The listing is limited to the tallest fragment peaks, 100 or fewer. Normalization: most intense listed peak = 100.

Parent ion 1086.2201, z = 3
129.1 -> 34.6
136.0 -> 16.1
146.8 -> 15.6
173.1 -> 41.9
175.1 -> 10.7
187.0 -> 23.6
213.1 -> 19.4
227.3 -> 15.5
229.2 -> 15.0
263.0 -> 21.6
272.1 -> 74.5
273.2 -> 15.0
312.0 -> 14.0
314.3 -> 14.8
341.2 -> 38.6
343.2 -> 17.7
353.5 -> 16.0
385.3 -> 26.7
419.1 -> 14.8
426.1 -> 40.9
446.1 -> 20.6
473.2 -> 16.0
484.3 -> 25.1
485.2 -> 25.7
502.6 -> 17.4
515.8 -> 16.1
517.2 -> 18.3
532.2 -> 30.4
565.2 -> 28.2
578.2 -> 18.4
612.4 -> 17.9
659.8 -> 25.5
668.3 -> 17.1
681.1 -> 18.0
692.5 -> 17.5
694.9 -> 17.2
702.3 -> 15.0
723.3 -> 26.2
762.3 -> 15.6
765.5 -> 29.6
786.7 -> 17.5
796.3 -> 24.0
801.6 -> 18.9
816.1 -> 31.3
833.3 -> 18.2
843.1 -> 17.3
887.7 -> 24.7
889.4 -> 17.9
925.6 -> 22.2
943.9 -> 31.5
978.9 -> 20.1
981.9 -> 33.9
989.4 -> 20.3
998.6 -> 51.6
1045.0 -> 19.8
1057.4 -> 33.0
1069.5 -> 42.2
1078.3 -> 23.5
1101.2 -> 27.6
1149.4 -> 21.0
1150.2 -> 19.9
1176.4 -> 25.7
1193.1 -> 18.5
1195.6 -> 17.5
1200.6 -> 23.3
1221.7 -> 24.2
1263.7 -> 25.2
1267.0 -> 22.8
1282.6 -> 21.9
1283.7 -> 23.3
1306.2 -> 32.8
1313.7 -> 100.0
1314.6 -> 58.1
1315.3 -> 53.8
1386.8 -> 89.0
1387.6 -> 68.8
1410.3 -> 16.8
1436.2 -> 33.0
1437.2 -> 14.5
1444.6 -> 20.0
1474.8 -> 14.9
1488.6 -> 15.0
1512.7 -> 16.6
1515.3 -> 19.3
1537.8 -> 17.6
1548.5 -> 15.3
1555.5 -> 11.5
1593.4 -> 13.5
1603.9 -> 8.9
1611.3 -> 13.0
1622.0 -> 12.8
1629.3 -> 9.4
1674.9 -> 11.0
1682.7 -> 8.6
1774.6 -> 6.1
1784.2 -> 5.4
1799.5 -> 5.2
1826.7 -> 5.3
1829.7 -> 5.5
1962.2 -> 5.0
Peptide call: TAVLVFPASAVWQGLQVQVGCHSDDLGSKDK picked at isotope +1
Confidence in the match: 30%
Could also be: none in contention
Peaks accounted for: 129.1 is y1-H2O; 173.1 is b2; 272.1 is b3; 385.3 is b4; 484.3 is b5; 517.2 is y5-NH3; 762.3 is y7; 943.9 is y18²⁺; 1078.3 is b21²⁺; 1386.8 is y26²⁺; 1436.2 is y27²⁺; 1488.6 is y14; 1555.5 is b30²⁺

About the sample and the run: Species of origin: Xenopus laevis. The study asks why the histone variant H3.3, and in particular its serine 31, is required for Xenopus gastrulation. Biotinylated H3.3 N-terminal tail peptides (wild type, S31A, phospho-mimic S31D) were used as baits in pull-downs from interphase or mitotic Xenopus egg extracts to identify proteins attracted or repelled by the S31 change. Experimental condition: material: egg extract; extract: biotinylated H3.3 N-terminal tail peptide pull-down, streptavidin beads. Digestion protease: trypsin. Note that the data were acquired on Orbitrap Fusion with HCD fragmentation. Fragment masses are of low resolution, good to about 0.5 m/z.